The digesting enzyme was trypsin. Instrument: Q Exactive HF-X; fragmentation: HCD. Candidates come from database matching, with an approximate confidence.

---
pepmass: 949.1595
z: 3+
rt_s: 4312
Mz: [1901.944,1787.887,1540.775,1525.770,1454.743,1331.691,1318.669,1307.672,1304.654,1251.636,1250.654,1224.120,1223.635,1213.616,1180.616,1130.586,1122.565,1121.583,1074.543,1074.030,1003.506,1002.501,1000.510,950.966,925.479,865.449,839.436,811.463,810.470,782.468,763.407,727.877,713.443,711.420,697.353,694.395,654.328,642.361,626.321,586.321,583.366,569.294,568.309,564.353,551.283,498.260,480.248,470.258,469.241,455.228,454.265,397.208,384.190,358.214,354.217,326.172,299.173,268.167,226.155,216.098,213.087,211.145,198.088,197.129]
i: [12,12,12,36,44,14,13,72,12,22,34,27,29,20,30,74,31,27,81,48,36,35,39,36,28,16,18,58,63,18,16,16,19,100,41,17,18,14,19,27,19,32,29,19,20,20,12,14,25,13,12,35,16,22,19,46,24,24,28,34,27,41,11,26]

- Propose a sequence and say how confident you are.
  1. IANTSVIFVNNFAFGPEVDHQLKER | 99%

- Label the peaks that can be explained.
  810.47 [y6], 925.48 [y7 +D], 1250.65 [y10 +PEV], 1307.67 [y11 +G], 654.33 [y11^2], 1454.74 [y12 +F], 727.88 [y12^2], 1525.77 [y13 +A], 950.97 [y16^2 +NNF], 1000.51 [y17^2 +V], 1074.03 [y18^2 +F], 1130.59 [y19^2 +I], 1223.64 [y21^2 +SV], 299.17 [b3 +IAN], 586.32 [b6 +TSV], 1121.58 [y19-18^2], 469.24 [b5-18], 568.31 [b6-18], 569.29 [b6-17], 326.17 [int PEV]

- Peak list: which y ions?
  y6, y7, y10, y11, y12, y13, y16, y17, y18, y19 and y21.

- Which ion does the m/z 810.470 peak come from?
  That peak, m/z 810.470, is y6: the last 6 residues (HQLKER), charge 1+.

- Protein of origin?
  Histone-lysine N-methyltransferase, H3 lysine-79 specific (Dot1l, H9LAN6), residues 232 to 256; it is shared, with other genes numbering 1.

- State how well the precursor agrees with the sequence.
  Taking 949.1592 as the calculated m/z, the error equals +0.3 ppm.